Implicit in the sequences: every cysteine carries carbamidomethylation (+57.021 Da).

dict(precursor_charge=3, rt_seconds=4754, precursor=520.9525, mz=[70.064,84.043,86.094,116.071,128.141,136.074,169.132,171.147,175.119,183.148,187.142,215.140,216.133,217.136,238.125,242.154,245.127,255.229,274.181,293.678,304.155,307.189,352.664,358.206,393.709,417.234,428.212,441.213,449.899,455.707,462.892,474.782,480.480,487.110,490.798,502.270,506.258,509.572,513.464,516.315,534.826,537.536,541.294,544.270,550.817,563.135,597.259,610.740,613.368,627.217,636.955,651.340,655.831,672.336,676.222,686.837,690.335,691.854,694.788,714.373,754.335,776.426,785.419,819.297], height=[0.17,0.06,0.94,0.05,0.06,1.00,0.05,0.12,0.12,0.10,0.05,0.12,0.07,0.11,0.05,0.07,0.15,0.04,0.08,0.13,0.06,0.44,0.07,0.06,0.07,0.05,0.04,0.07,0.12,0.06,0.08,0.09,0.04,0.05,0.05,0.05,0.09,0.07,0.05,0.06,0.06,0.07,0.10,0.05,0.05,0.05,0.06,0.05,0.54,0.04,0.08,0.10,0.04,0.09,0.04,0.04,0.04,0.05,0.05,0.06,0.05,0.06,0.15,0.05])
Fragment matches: 70.06 -> imm. P | 84.04 -> imm. E-H2O | 86.09 -> imm. L/I | 136.07 -> imm. Y | 175.12 -> y1 | 217.14 -> a2 | 245.13 -> b2 | 307.19 -> y5(2+) | 428.21 -> internal LGEQ | 516.32 -> y4 | 544.27 -> b5 | 613.37 -> y5 | 672.34 -> b6 | 776.43 -> y6 | 785.42 -> b7
Best hit: LMLGEQLYPLVER [99%]
Mods: none
Chemical formula: C71H117N17O20S
Backbone bonds with an ion: 7 of 12
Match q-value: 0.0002
From protein: Polyadenylate-binding protein (L484_002728, W9QI86)
Stretches of unproven order: L1-M2, L3-E5, L10-E12

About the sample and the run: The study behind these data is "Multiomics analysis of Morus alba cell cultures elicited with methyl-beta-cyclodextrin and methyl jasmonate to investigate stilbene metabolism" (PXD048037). The sample under study is from Morus alba. The protease here was trypsin. The peptide ions were fragmented by CID; the mass spectrometer was 6550 iFunnel Q-TOF LC/MS.